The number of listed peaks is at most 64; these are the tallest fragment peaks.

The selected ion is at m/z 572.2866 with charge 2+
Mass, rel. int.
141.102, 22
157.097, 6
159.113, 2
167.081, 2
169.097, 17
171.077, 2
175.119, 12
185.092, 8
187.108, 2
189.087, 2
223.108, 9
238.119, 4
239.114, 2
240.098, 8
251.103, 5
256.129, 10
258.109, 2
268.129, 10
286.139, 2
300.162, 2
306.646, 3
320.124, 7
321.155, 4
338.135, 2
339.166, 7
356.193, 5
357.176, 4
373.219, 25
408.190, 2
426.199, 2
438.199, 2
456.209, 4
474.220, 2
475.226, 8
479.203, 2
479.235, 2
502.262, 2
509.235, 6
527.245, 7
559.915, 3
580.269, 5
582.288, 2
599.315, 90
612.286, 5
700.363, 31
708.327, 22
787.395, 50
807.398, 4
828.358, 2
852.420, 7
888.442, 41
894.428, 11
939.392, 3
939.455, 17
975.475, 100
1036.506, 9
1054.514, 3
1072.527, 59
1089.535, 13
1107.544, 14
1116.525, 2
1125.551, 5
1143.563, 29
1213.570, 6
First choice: APSTSTPEPTR
ID confidence: 99%
Modified residues: none; Theoretical neutral mass: 1142.5568 Da; Share of listed intensity explained: 74%; Bond coverage: 9 of 10; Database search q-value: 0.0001; Protein match: Protein enabled homolog (Enah, Q03173); Protein's organism: Mus musculus
Peak assignments: 141.102 -> a2 | 157.097 -> internal-PS-28 | 167.081 -> internal-PS-18 | 169.097 -> b2 | 171.077 -> internal-ST-18 | 175.119 -> y1 | 185.092 -> internal-PS | 189.087 -> internal-ST | 238.119 -> b3-18 | 256.129 -> b3 | 268.129 -> internal-PST-18 | 286.139 -> internal-PST | 300.162 -> y5^2 | 339.166 -> b4-18 | 356.193 -> y3-17 | 357.176 -> b4 | 373.219 -> y3 | 426.199 -> b5-18 | 474.220 -> internal-PSTST | 479.235 -> y9-18^2 | 502.262 -> y4 | 527.245 -> b6-18 | 582.288 -> y5-17 | 599.315 -> y5 | 700.363 -> y6 | 787.395 -> y7 | 888.442 -> y8 | 975.475 -> y9 | 1054.514 -> y10-18 | 1072.527 -> y10 | 1143.563 -> prec

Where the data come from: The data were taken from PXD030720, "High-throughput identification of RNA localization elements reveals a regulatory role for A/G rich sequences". Sample species: Mus musculus. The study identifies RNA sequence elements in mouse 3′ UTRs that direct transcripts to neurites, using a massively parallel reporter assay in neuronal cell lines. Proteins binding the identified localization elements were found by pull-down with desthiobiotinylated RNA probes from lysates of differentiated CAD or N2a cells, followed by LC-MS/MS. Conditions of this sample: material: RNA pull-down eluate from differentiated neuronal cell lysate; extract: desthiobiotinylated RNA affinity purification. Proteolysis was carried out with trypsin. The peptides were measured on Q Exactive HF. Processing: isotope clusters collapsed and converted to charge 1; other peaks left as measured.